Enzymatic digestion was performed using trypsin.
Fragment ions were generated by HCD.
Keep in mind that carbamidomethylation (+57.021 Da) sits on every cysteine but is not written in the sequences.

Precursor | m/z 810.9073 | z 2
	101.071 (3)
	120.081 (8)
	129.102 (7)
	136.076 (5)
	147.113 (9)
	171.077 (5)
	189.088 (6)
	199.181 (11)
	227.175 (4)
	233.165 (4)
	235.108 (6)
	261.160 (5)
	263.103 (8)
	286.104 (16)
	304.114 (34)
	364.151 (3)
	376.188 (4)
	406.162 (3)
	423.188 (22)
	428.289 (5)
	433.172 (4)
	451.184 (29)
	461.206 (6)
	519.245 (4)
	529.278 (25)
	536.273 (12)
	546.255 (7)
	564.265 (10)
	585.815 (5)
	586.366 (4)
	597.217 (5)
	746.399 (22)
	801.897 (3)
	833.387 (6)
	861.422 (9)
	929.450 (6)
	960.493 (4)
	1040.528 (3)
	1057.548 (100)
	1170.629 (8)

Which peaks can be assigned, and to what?
1057.548 (y9), 304.114 (b3), 451.184 (b4), 529.278 (y9++), 746.399 (y6), 423.188 (a4), 286.104 (b3-H2O), 536.273 (a5), 564.265 (b5), 861.422 (y7), 147.113 (y1), 120.081 (imm F), 1170.629 (y10), 263.103 (int(DF)), 129.102 (y1-H2O), 546.255 (b5-H2O), 235.108 (int(DF-CO)), 189.088 (b2), 171.077 (b2-H2O), 585.815 (y10++), 261.160 (int(FL)), 433.172 (b4-H2O), 376.188 (int(DFL)), 586.366 (y5), 960.493 (y8), 233.165 (int(FL-CO)), 801.897 (parent-H2O++), 364.151 (int(TDF)), 1040.528 (y9-NH3)

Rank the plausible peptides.
STDFLPVDCPVRSK
Confidence: 99%
Other possibilities: none found

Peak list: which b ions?
b2, b3, b4 and b5.

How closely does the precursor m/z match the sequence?
A theoretical m/z of 810.9061 puts the error at +1.4 ppm.